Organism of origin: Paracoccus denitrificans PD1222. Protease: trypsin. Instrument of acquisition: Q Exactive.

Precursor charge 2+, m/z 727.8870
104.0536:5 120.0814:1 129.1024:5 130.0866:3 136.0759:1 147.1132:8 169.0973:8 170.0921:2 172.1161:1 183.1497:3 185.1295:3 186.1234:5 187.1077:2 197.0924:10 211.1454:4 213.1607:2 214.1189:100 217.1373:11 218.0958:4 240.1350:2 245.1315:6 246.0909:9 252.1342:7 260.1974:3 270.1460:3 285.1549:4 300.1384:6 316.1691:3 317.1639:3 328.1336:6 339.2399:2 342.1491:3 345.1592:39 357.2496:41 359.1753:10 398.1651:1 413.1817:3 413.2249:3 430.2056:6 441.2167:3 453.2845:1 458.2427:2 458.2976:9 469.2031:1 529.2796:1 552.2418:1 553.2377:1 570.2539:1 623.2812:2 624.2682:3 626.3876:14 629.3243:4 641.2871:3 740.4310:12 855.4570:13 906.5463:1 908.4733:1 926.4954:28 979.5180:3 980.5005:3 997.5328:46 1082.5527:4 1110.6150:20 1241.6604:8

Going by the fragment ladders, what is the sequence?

Precursor m/z 727.8870, charge 2+, neutral mass 1453.759 Da.

Here is the y series, read from the C-terminus and starting from water plus a proton (19.018):
y1 147.1132: +128.0954 = K
y2 260.1974: +113.0842 = L/I
y3 357.2496: +97.0522 = P
y4 458.2976: +101.0480 = T
y6 626.3876: +168.0900 = a gap that may be A + P (this step gives no order)
y7 740.4310: +114.0434 = N
y8 855.4570: +115.0260 = D
y9 926.4954: +71.0384 = A
y10 997.5328: +71.0374 = A
y11 1110.6150: +113.0822 = L/I
y12 1241.6604: +131.0454 = M
From the final y ion to the full peptide (MH+): 213.11 = a gap that may be G + R, or N + V (this step gives no order)

b ladder, starting at 1.007 for a proton, read from the N-terminus:
b2 214.1189: +213.1116 = a gap that may be G + R, or N + V (this step gives no order)
b3 345.1592: +131.0403 = M
b4 458.2427: +113.0835 = L/I
b5 529.2796: +71.0369 = A

Together the steps give <213.1116>MLAADN<168.0900>TPLK, with each open stretch written as its mass. Read L as L or I.

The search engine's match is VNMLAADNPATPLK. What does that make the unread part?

213.1116: VN, 213.111 by calculation
168.0900: PA, 168.090 by calculation
Peptide mass: 1453.760 Da (calculated).

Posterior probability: 0.99
Ion assignments: 104.0536 = M immonium, 129.1024 = y1-H2O+, 130.0866 = y1-NH3+, 147.1132 = y1+, 169.0973 = int PA, 183.1497 = int PL-CO, 185.1295 = int LA, 186.1234 = a2+, 197.0924 = b2-NH3+, 211.1454 = int PL, 214.1189 = b2+, 217.1373 = int ML-CO, 218.0958 = int NM-CO, 245.1315 = int ML, 246.0909 = int NM, 252.1342 = int PAT-H2O, 260.1974 = y2+, 270.1460 = int PAT, 316.1691 = int MLA, 317.1639 = a3+, 328.1336 = b3-NH3+, 339.2399 = y3-H2O+, 345.1592 = b3+, 357.2496 = y3+, 359.1753 = int NML, 398.1651 = int ADNP, 441.2167 = b4-NH3+, 458.2427 = b4+, 458.2976 = y4+, 529.2796 = b5+, 626.3876 = y6+, 740.4310 = y7+, 855.4570 = y8+, 926.4954 = y9+, 979.5180 = y10-H2O+, 980.5005 = y10-NH3+, 997.5328 = y10+, 1110.6150 = y11+, 1241.6604 = y12+